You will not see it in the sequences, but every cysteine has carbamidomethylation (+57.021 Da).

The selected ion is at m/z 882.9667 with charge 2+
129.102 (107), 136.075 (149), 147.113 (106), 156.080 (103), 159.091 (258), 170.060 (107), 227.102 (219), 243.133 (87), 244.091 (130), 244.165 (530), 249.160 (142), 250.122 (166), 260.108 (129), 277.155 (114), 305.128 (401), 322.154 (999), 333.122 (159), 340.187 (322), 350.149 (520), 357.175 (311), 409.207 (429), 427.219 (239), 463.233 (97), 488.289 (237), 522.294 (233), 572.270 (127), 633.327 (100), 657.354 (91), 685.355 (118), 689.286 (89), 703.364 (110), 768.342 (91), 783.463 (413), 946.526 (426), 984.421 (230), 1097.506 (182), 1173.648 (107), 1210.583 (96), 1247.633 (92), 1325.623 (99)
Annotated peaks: y1 (147.113); y2 (244.165); y7 (783.463); y8 (946.526); y10 (1173.648); b2 (350.149); b3 (463.233); y1-H2O (129.102); b5-NH3 (689.286); a2 (322.154); int PE (227.102); int LE (243.133); int EN (244.091); int YL-CO (249.160); int YL (277.155); int PEL (340.187); int LEN (357.175); int PELS (427.219); imm Y (136.075); imm W (159.091)
Ranking:
* WYLENIYPELSIPK - near certain
Modified residues: none; Elemental formula: C86H125N17O23; Calculated mass: 1763.9134 Da; Mass error: +3.1 ppm; Share of listed intensity explained: 62%; Order not fixed by the main ion series: W1-Y2, N5-I6, P8-I12

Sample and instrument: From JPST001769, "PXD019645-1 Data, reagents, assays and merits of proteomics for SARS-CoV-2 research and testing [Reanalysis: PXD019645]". The digesting enzyme was trypsin. Run on Orbitrap Fusion Lumos.